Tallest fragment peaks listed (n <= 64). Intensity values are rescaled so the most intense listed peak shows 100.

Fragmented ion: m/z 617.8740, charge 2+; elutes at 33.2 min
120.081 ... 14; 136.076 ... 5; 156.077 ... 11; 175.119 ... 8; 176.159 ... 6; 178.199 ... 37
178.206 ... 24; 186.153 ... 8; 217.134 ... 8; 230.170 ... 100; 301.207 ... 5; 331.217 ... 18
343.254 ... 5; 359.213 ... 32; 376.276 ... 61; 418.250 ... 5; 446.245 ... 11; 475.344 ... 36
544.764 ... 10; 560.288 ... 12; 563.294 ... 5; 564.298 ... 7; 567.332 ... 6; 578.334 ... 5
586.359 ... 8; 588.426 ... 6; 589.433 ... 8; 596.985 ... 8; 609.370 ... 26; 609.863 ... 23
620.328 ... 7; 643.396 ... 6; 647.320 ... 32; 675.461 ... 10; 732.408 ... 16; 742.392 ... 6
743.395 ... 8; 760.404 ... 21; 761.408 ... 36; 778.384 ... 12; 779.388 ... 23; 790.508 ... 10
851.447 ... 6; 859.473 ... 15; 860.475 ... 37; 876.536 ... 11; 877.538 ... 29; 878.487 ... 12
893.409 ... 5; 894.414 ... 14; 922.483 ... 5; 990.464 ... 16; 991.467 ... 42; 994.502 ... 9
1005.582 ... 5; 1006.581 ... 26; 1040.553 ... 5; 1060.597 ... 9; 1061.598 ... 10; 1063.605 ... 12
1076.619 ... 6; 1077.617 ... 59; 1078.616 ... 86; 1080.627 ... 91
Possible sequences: {"[+229.1629]-ESNSIVK[+229.1629]": "99%"}
Modifications: a TMT 6/10/11-plex tag on the N-terminus and a TMT 6/10/11-plex tag on K7 | Chemical formula: C48[13C]8H97N11[15N]2O17 | Calculated monoisotopic mass: 1233.7334 Da | Bond coverage: 6 of 6 | Precursor neutral mass: 1233.733 Da | Stretches of unproven order: none
Fragment annotation:
120.081 ... 14 ?; 136.076 ... 5 ?; 156.077 ... 11 ?; 175.119 ... 8 ?; 176.159 ... 6 ?; 178.199 ... 37 ?
178.206 ... 24 ?; 186.153 ... 8 ?; 217.134 ... 8 ?; 230.170 ... 100 whole tag; 301.207 ... 5 ?; 331.217 ... 18 a1
343.254 ... 5 ?; 359.213 ... 32 b1; 376.276 ... 61 y1; 418.250 ... 5 a2; 446.245 ... 11 b2; 475.344 ... 36 y2
544.764 ... 10 ?; 560.288 ... 12 b3; 563.294 ... 5 ?; 564.298 ... 7 ?; 567.332 ... 6 ?; 578.334 ... 5 ?
586.359 ... 8 ?; 588.426 ... 6 y3; 589.433 ... 8 ?; 596.985 ... 8 ?; 609.370 ... 26 ?; 609.863 ... 23 ?
620.328 ... 7 ?; 643.396 ... 6 ?; 647.320 ... 32 b4; 675.461 ... 10 y4; 732.408 ... 16 a5; 742.392 ... 6 b5-H2O
743.395 ... 8 ?; 760.404 ... 21 b5; 761.408 ... 36 ?; 778.384 ... 12 ?; 779.388 ... 23 ?; 790.508 ... 10 ?
851.447 ... 6 ?; 859.473 ... 15 b6; 860.475 ... 37 ?; 876.536 ... 11 y6; 877.538 ... 29 ?; 878.487 ... 12 ?
893.409 ... 5 ?; 894.414 ... 14 ?; 922.483 ... 5 ?; 990.464 ... 16 ?; 991.467 ... 42 ?; 994.502 ... 9 ?
1005.582 ... 5 ?; 1006.581 ... 26 ?; 1040.553 ... 5 ?; 1060.597 ... 9 ?; 1061.598 ... 10 ?; 1063.605 ... 12 ?
1076.619 ... 6 ?; 1077.617 ... 59 ?; 1078.616 ... 86 ?; 1080.627 ... 91 ?

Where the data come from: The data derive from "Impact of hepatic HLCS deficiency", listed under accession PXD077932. Source species: Mus musculus. Recorded for this sample: run type: fraction series; material: liver; genotype: Hlcs floxed; time: 24 h fasted; tmt mix: eGFP-injected control and iCre-injected Hlcs liver knockout; fraction: 15. Proteolysis was carried out with trypsin. Acquisition: HCD on Orbitrap Fusion Lumos.